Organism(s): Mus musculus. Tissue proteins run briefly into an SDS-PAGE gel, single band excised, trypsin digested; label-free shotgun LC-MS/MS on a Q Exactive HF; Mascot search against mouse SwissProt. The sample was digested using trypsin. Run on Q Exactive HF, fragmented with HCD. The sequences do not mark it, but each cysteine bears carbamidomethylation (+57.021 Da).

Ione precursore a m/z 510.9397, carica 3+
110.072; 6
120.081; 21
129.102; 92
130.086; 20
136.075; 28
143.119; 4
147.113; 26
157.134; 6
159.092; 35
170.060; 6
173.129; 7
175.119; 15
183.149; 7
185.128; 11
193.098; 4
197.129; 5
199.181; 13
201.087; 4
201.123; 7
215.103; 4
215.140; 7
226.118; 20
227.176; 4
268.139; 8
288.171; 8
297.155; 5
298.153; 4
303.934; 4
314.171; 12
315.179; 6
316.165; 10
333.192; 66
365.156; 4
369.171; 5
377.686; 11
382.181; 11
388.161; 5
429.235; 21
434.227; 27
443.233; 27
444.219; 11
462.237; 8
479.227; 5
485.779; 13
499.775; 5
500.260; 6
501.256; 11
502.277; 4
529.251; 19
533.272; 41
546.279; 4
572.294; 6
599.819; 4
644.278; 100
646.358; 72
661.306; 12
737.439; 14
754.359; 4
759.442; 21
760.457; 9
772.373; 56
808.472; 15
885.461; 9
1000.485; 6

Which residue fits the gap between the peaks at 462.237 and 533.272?
Subtraction gives 71.035, which matches the residue mass of alanine (A) (71.037).

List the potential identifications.
(pyro)-QRNFDKILAEWK, almost certain, 99%

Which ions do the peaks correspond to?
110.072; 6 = n/a
120.081; 21 = imm F
129.102; 92 = y1-H2O+
130.086; 20 = y1-NH3+
136.075; 28 = n/a
143.119; 4 = n/a
147.113; 26 = y1+
157.134; 6 = LA-CO internal
159.092; 35 = imm W
170.060; 6 = n/a
173.129; 7 = n/a
175.119; 15 = n/a
183.149; 7 = n/a
185.128; 11 = LA internal
193.098; 4 = n/a
197.129; 5 = n/a
199.181; 13 = IL-CO internal
201.087; 4 = AE internal
201.123; 7 = n/a
215.103; 4 = n/a
215.140; 7 = n/a
226.118; 20 = n/a
227.176; 4 = IL internal
268.139; 8 = b2+
288.171; 8 = n/a
297.155; 5 = n/a
298.153; 4 = n/a
303.934; 4 = n/a
314.171; 12 = LAE internal
315.179; 6 = y2-H2O+
316.165; 10 = y2-NH3+
333.192; 66 = y2+
365.156; 4 = b3-NH3+
369.171; 5 = n/a
377.686; 11 = b6-H2O++
382.181; 11 = b3+
388.161; 5 = n/a
429.235; 21 = n/a
434.227; 27 = b7-H2O++
443.233; 27 = b7++
444.219; 11 = y3-H2O+
462.237; 8 = y3+
479.227; 5 = n/a
485.779; 13 = n/a
499.775; 5 = b8++
500.260; 6 = n/a
501.256; 11 = a4+
502.277; 4 = n/a
529.251; 19 = b4+
533.272; 41 = y4+
546.279; 4 = n/a
572.294; 6 = n/a
599.819; 4 = b10++
644.278; 100 = b5+
646.358; 72 = y5+
661.306; 12 = n/a
737.439; 14 = n/a
754.359; 4 = b6-H2O+
759.442; 21 = y6+
760.457; 9 = n/a
772.373; 56 = b6+
808.472; 15 = n/a
885.461; 9 = b7+
1000.485; 6 = n/a

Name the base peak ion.
The ion b5+ accounts for m/z 644.278: the first 5 residues (QRNFD), charge 1+.

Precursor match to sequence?
By calculation the m/z is 510.9403, which means an error of -1.2 ppm.

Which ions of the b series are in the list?
b2, b3, b4, b5, b6, b7, b8 and b10.